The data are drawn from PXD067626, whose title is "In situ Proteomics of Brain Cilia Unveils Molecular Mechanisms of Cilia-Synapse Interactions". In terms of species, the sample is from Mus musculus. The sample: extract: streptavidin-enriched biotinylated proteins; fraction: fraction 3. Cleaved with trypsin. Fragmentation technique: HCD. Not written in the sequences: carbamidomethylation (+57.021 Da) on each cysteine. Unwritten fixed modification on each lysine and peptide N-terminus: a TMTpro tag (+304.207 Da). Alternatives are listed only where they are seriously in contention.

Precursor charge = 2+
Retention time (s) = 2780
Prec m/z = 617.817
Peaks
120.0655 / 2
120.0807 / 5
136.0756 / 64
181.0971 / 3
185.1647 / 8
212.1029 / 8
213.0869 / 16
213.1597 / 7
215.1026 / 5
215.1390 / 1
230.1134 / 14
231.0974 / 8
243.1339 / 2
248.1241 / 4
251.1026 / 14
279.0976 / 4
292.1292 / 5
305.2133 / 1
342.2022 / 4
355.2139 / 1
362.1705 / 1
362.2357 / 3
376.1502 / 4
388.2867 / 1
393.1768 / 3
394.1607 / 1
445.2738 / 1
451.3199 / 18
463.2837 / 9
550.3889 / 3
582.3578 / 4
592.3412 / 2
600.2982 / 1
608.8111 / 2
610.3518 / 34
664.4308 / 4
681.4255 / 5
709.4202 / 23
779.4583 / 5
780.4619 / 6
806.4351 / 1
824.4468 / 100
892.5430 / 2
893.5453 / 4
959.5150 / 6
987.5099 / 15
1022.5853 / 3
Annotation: b5+ = 824.4468; imm Y = 136.0756; b3+ = 610.3518; b4+ = 709.4202; b6+ = 987.5099; y2-H2O+ = 230.1134; int DY-CO = 251.1026; b2+ = 463.2837; y2-NH3+ = 231.0974; a6+ = 959.5150; a4+ = 681.4255; int VD = 215.1026; int YQ = 292.1292; imm F = 120.0807; a3+ = 582.3578; y2+ = 248.1241; int DY = 279.0976; y3-H2O+ = 393.1768; b1+ = 362.2357; b3-H2O+ = 592.3412; y1+ = 120.0655; parent-H2O++ = 608.8111; cleaved tag = 305.2133; y3-NH3+ = 394.1607; b5-H2O+ = 806.4351; b2-H2O+ = 445.2738; int FVD = 362.1705
Top candidate: GTFVDYQT, 0.99
Formula: C50[13C]7H84N10[15N]2O18
Calculated mass: 1233.6202 Da
Bond coverage: 7 of 7
Neutral mass: 1233.619 Da
Cleavage: one end was not made by the enzyme